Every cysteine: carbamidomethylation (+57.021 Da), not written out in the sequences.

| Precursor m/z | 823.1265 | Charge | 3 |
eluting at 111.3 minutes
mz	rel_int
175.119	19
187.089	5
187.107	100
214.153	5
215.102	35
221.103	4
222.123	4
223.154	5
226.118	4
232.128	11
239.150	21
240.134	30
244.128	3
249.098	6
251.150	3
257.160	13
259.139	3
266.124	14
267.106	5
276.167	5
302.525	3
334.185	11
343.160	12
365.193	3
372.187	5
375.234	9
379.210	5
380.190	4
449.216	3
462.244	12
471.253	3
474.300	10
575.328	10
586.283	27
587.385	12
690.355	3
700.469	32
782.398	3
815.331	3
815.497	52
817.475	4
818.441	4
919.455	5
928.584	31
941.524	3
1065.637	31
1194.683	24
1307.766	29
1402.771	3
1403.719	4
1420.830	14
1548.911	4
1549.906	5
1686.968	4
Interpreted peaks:
175.119: y(1)
276.167: y(2)
375.234: y(3)
474.300: y(4)
587.385: y(5)
700.469: y(6)
815.497: y(7)
928.584: y(8)
1065.637: y(9)
1194.683: y(10)
1307.766: y(11)
1420.830: y(12)
1548.911: y(13)
215.102: b(2)
343.160: b(3)
471.253: b(4)
586.283: b(5)
782.398: b(7)
919.455: b(8)
259.139: y(2)-NH3
187.107: a(2)
223.154: internal HI-CO
244.128: internal KD
249.098: internal EH-H2O
251.150: internal HI
257.160: internal QK
266.124: internal HQ
267.106: internal EH
334.185: internal PVH
365.193: internal VHQ
372.187: internal QKD
379.210: internal HQI
380.190: internal IEH
449.216: internal DPVH
462.244: internal PVHQ
575.328: internal PVHQI
1549.906: y(13) iso1
Leading candidate: DVQKDPVHQIIEHIDLLVVTR
Confidence: very strong
Modifications: none | Formula: C110H183N31O33 | Error: -0.7 ppm | Matched intensity: 83% | Bonds covered: 18 of 20 | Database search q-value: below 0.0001 | Neutral mass: 2466.358 Da

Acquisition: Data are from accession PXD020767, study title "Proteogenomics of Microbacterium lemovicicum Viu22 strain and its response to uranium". The sample analysed here came from Microbacterium sp. LEw-1055. Digestion protease: trypsin. What were the spectra measured on? Q Exactive HF.